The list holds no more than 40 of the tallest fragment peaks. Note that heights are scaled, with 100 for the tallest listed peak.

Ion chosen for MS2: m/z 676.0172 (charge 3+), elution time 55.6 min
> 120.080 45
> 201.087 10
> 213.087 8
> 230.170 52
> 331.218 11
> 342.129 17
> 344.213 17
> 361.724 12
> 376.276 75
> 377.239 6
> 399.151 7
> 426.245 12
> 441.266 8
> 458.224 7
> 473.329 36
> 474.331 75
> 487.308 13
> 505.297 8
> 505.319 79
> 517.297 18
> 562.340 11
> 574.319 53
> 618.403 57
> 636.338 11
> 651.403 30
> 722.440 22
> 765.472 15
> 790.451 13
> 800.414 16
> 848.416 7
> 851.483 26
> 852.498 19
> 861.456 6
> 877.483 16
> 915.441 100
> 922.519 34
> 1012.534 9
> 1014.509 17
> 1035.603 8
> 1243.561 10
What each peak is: immonium F = 120.080; whole tag = 230.170; b1 = 331.218; int. PED = 342.129; y1 = 376.276; int. GPED = 399.151; y2-H2O = 487.308; y2 = 505.319; b2 = 517.297; b3 = 574.319; y3 = 618.403; y4 = 765.472; b5 = 800.414; y12(2+) = 848.416; y5 = 852.498; b6 = 915.441; y6 = 1012.534; b7 = 1014.509; b9-H2O = 1243.561
First choice: (+229.16)-TWGPEDVC(+57.02)SFLEK(+229.16)
How sure: 99%
Chemical formula: C86[13C]8H142N18[15N]2O27S
Precursor mass error: +0.7 ppm
Intensity explained: 62%
Backbone bonds with an ion: 11 of 12
Stretches of unproven order: P4-E5
Likely co-fragmented peptide: (+229.16)-NPPLAEALLSGDLEK(+229.16), 3+, precursor 675.73. Ions: b2 = 441.266; b4 = 651.403; b5 = 722.440; y5 = 790.451; b6 = 851.483; y6 = 877.483; b7 = 922.519; b8 = 1035.603

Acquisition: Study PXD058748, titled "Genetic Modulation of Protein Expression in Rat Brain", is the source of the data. This one is from Rattus norvegicus. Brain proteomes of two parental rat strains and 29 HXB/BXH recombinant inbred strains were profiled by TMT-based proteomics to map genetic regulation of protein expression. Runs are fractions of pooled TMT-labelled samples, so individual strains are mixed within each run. Sample details: material: whole brain. Peptides were generated by digestion with trypsin. Instrument used: Orbitrap Fusion. Fragmentation used: HCD.